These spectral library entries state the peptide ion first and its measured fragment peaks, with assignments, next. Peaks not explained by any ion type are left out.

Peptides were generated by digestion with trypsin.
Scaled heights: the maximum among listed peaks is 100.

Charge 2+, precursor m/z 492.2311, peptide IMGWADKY
(870.379,41) y7
(739.338,100) y6
(721.318,10) y6-H2O
(682.316,9) y5
(674.283,4) b6
(664.312,3) y5-H2O
(501.242,4) int. WADK
(496.232,27) y4
(483.225,2) p-H2O²⁺
(478.223,5) y4-H2O
(430.171,11) int. GWAD
(425.197,14) y3
(375.143,3) int. MGW
(341.661,2) y5²⁺
(315.161,8) int. ADK
(315.140,5) int. GWA
(310.176,8) y2
(302.150,4) b3
(217.132,2) a2
Est. probability: 99%

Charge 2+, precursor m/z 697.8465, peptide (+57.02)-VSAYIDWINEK
(1239.603,24) y10 iso1
(1238.598,20) y10
(1151.580,18) y9
(1080.535,30) y8
(917.486,12) y7
(892.422,18) b7
(804.384,100) y6
(706.328,16) b6
(689.361,42) y5
(541.278,10) y8²⁺ iso1
(540.773,9) y8²⁺
(503.278,34) y4
(450.232,8) y7-H2O²⁺
(322.138,9) int. SAY
(315.161,15) b3
(297.151,74) b3-H2O
Est. probability: 90%

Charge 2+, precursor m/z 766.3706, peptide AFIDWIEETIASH
(1295.628,11) y11-H2O
(1200.555,19) y10
(1085.519,71) y9
(899.445,91) y8
(881.431,4) y8-H2O
(875.434,6) b7
(786.357,100) y7
(768.350,24) y7-H2O
(746.384,17) b6
(730.842,9) y12²⁺
(657.313,51) y6
(639.316,10) y6-H2O
(633.298,53) b5
(605.304,33) a5
(562.259,4) int. FIDW
(528.273,23) y5
(447.219,70) b4
(429.205,12) b4-H2O
(427.222,11) y4
(415.195,8) int. IDW
(376.182,6) int. FID
(332.188,7) b3
(314.144,24) y3
(243.130,4) int. IE
(243.110,8) y2
Est. probability: 99%

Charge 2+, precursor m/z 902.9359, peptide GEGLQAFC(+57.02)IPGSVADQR
(1804.857,100) p
(1448.684,7) y13
(1102.526,2) y10
(976.451,11) b9
(948.455,1) a9
(942.497,4) y9
(829.411,45) y8
(732.362,2) y7
(703.337,10) b7
(675.340,4) y6
(556.265,7) b6
(528.271,2) a6
(489.236,11) y4
(485.234,2) b5
(357.171,3) b4
(339.163,2) b4-H2O
(329.179,5) a4
Est. probability: 99%

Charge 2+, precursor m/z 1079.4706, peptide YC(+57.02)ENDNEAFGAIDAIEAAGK
(2157.929,100) p
(1015.521,5) y11
(996.335,2) b8
(958.519,1) y10
(925.301,4) b7
(887.471,3) y9
(779.227,2) b6-NH3
(774.387,10) y8
(682.211,4) b5
(659.369,2) y7
(588.335,3) y6
(567.181,2) b4
(475.246,9) y5
(462.198,1) int. NEAF
(453.139,1) b3
(346.202,4) y4
(324.098,3) b2
(275.165,1) y3
Est. probability: 99%